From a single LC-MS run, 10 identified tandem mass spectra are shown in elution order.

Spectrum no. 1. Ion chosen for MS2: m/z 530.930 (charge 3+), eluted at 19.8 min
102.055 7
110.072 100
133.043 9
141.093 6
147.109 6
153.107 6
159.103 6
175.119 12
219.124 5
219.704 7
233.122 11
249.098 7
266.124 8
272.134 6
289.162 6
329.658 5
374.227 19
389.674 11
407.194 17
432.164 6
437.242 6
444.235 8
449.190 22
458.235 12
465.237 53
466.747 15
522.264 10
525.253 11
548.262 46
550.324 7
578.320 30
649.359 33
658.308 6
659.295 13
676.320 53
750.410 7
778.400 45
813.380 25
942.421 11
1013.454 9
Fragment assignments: 175.119 = y(1) +R; 289.162 = y(2) +N; 449.190 = y(3) +C[Carbamidomethyl]; 548.262 = y(4) +V; 676.320 = y(5) +Q; 813.380 = y(6) +H; 407.194 = y(6) 2+; 942.421 = y(7) +E; 1013.454 = y(8) +A; 465.237 = b(1) +[iTRAQ8plex]-C[Carbamidomethyl]; 578.320 = b(2) +I; 649.359 = b(3) +A; 778.400 = b(4) +E; 458.235 = b(5) 2+ +H; 522.264 = b(6) 2+ +Q; 272.134 = y(2)-NH3; 432.164 = y(3)-NH3; 266.124 = y(4)-NH3 2+; 659.295 = y(5)-NH3; 437.242 = a(1); 550.324 = a(2); 750.410 = a(4); 525.253 = prec-NH3 3+; 102.055 = Imm-E; 110.072 = Imm-H; 133.043 = Imm-C(cam)
Rank 1: [iTRAQ8plex]-C[Carbamidomethyl]IAEHQVC[Carbamidomethyl]NR
Confidence: 0.99
Backbone bonds with an ion: 9 of 9
Order not shown by the fragments: none

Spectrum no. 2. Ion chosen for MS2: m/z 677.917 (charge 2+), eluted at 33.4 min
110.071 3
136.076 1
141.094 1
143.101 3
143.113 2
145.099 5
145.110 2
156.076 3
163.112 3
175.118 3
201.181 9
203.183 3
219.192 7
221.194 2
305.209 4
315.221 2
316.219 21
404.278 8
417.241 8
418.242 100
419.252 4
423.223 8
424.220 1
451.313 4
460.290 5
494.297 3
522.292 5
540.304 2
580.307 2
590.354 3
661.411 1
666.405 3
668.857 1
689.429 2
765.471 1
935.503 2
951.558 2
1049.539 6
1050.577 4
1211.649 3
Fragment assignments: 451.313 = y(1) +K[iTRAQ8plex]; 666.405 = y(4) +GGT; 765.471 = y(5) +V; 951.558 = y(6) +W; 404.278 = b(1) +[iTRAQ8plex]-V; 590.354 = b(2) +W; 689.429 = b(3) +V; 305.209 = whole tag
Rank 1: [iTRAQ8plex]-VWVGGTK[iTRAQ8plex]
Confidence: 0.90
Backbone bonds with an ion: 4 of 6
Source protein: Putative restin (C7M84_017222, A0A3R7PZS9)
Order not shown by the fragments: G4-T6

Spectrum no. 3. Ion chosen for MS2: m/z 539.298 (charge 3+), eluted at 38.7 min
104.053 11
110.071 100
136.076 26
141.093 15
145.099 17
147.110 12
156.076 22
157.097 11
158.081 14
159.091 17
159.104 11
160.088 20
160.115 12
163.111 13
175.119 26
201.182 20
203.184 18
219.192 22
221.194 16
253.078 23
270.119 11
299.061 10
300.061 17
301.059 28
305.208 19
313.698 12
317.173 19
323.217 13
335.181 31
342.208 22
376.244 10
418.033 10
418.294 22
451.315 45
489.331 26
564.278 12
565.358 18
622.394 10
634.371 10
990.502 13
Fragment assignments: 175.119 = y(1) +R; 990.502 = y(9); 564.278 = y(10) 2+ +H; 418.294 = b(1) +[iTRAQ8plex]-I; 489.331 = b(2) +A; 313.698 = b(3) 2+ +H; 342.208 = b(4) 2+ +G; 104.053 = Imm-M; 110.071 = Imm-H
Rank 1: [iTRAQ8plex]-IAHGMNLSDVVR
Confidence: 0.90
Backbone bonds with an ion: 5 of 11
Source protein: Purine nucleoside phosphorylase (C7M84_015687, A0A3R7M3L2)
Order not shown by the fragments: M5-V11

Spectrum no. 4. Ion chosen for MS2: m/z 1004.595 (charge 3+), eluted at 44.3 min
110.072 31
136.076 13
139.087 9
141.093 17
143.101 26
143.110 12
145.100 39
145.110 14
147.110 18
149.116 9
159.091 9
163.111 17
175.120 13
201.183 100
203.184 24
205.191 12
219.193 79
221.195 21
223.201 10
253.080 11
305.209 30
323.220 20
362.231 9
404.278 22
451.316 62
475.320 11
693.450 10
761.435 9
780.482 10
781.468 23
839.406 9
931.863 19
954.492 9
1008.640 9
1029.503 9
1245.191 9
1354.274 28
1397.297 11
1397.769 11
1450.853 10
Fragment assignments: 451.316 = y(1) +K[iTRAQ8plex]; 693.450 = y(3) +EI; 780.482 = y(4) +S; 781.468 = y(7) 2+ +K[iTRAQ8plex]WY; 404.278 = b(1) +[iTRAQ8plex]-V; 1008.640 = b(4) +K[iTRAQ8plex]GD; 1450.853 = b(8); 136.076 = Imm-Y; 159.091 = Imm-W
Rank 1: [iTRAQ8plex]-VK[iTRAQ8plex]GDEVVDK[iTRAQ8plex]WYSEIK[iTRAQ8plex]
Confidence: 0.90
Backbone bonds with an ion: 6 of 14
Source protein: Golgi-associated plant pathogenesis-related protein 1 (C7M84_010537, A0A423T3R5)
Order not shown by the fragments: K2-D4, E5-D8, K9-Y11, E13-I14

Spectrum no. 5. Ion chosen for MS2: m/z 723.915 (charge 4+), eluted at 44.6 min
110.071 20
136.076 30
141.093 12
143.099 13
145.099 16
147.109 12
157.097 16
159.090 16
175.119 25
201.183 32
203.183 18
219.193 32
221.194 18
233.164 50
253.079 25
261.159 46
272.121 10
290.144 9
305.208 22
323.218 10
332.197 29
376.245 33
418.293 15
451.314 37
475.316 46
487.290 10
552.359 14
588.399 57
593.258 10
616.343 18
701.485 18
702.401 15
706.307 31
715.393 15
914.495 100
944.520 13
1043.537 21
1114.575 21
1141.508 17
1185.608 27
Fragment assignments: 175.119 = y(1) +R; 487.290 = y(4) +ALQ; 616.343 = y(5) +E; 944.520 = y(8) +TQV; 376.245 = b(1) +[iTRAQ8plex]-A; 475.316 = b(2) +V; 588.399 = b(3) +I; 701.485 = b(4) +L
Rank 1: [iTRAQ8plex]-AVILANEDTGK[iTRAQ8plex]DLTQVEALQR
Confidence: 0.90
Backbone bonds with an ion: 8 of 20
Order not shown by the fragments: A5-L13, T14-V16, A18-Q20

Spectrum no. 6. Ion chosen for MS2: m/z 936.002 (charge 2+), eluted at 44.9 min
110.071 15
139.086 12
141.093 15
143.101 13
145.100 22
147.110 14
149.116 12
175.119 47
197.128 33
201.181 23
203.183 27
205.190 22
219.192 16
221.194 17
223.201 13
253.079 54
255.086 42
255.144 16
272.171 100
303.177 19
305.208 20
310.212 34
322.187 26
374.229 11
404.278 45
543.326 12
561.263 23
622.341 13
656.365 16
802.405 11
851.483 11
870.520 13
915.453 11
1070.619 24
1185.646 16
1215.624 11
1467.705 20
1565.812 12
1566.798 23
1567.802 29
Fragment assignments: 175.119 = y(1) +R; 303.177 = y(2) +Q; 561.263 = y(4) +EE; 1215.624 = y(10); 1467.705 = y(12) +HD; 404.278 = b(1) +[iTRAQ8plex]-V; 656.365 = b(3) +HD; 110.071 = Imm-H
Rank 1: [iTRAQ8plex]-VHDLEIALDEEQR
Confidence: 0.90
Backbone bonds with an ion: 5 of 12
Source protein: Paramyosin (C7M84_006921, A0A3R7QCP1)
Order not shown by the fragments: H2-D3, L4-D9

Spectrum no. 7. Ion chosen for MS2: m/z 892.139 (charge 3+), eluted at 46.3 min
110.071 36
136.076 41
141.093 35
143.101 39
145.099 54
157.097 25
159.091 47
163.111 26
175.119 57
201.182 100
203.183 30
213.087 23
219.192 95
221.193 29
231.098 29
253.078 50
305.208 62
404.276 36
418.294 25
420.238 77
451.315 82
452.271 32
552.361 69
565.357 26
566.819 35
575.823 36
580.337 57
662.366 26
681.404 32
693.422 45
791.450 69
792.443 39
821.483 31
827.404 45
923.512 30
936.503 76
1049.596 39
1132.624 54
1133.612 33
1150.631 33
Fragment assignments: 451.315 = y(1) +K[iTRAQ8plex]; 552.361 = y(2) +T; 681.404 = y(3) +E; 923.512 = y(5) +NQ; 452.271 = b(1) +[iTRAQ8plex]-F; 580.337 = b(2) +Q; 693.422 = b(3) +I; 821.483 = b(4) +Q; 936.503 = b(5) +D; 1049.596 = b(6) +I; 1150.631 = b(7) +T; 791.450 = y(4)-H2O; 792.443 = y(4)-NH3; 1132.624 = b(7)-H2O; 1133.612 = b(7)-NH3
Rank 1: [iTRAQ8plex]-FQIQDITIEETENQETK[iTRAQ8plex]
Confidence: 0.99
Backbone bonds with an ion: 11 of 16
Source protein: Spectrin beta chain (C7M84_024728, A0A423U089)
Order not shown by the fragments: I8-E12, N13-Q14

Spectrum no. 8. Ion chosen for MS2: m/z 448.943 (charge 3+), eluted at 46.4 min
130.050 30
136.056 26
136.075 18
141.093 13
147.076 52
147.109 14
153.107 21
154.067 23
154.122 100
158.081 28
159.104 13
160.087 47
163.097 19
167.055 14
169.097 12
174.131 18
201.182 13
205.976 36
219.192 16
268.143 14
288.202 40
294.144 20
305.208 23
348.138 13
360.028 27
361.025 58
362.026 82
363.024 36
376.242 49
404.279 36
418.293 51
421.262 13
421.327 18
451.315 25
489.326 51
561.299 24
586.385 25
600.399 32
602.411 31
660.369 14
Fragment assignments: 288.202 = y(2) +LR; 561.299 = y(5) +SAD; 660.369 = y(6) +V; 418.293 = b(1) +[iTRAQ8plex]-L; 586.385 = b(3) +PA
Rank 1: [iTRAQ8plex]-LPAVVSADLR
Confidence: 0.90
Backbone bonds with an ion: 5 of 9
Source protein: Electron transfer flavoprotein subunit beta (C7M84_007743, A0A3R7R0B0)
Order not shown by the fragments: P2-A3, S6-D8, L9-R10

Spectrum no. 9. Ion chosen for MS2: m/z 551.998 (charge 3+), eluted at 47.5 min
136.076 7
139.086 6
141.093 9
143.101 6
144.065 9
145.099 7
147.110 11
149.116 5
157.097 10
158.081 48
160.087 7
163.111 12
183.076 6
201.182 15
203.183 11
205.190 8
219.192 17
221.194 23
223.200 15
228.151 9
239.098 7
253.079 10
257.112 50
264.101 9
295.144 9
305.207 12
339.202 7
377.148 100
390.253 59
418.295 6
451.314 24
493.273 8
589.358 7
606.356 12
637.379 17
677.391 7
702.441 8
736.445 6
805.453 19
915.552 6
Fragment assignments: 451.314 = y(1) +K[iTRAQ8plex]; 637.379 = y(3) +GE; 736.445 = y(4) +V; 493.273 = b(2) +[iTRAQ8plex]-GM; 606.356 = b(3) +L; 677.391 = b(4) +A; 805.453 = b(5) +Q
Rank 1: [iTRAQ8plex]-GMLAQLVGEK[iTRAQ8plex]
Confidence: 0.90
Backbone bonds with an ion: 7 of 9
Source protein: Putative transforming acidic coiled-coil-containing protein 1-like isoform X1 (C7M84_025443, A0A423TY50)
Order not shown by the fragments: G1-M2, G8-E9

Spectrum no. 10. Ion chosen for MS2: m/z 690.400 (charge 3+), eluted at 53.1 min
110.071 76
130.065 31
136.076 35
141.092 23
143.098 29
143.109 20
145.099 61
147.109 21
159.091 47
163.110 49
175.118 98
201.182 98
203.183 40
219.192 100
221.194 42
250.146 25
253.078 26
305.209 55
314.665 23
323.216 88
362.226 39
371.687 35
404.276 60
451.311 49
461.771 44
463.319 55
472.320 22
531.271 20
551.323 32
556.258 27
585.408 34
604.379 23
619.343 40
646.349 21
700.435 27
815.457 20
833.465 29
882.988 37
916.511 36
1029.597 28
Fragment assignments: 175.118 = y(1) +R; 461.771 = y(4) 2+ +K[iTRAQ8plex]WE; 619.343 = y(7) 2+ +SLD; 833.465 = y(11) 2+; 404.276 = b(1) +[iTRAQ8plex]-V; 463.319 = a(2); 159.091 = Imm-W; 305.209 = whole tag
Rank 1: [iTRAQ8plex]-VSILDSLDK[iTRAQ8plex]WER
Confidence: 0.90
Backbone bonds with an ion: 4 of 11
Source protein: Putative cAMP-dependent protein kinase type I regulatory subunit isoform X2 (C7M84_011739, A0A423T0U4)
Order not shown by the fragments: S2-D5, S6-D8, K9-E11

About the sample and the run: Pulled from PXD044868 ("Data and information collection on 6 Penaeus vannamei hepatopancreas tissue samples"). This sample is of Penaeus vannamei origin. Sample conditions: material: hepatopancreas; treatment: white spot syndrome virus infection; time: 12 h post infection. Protein cleavage by trypsin. MS instrument: Q Exactive HF.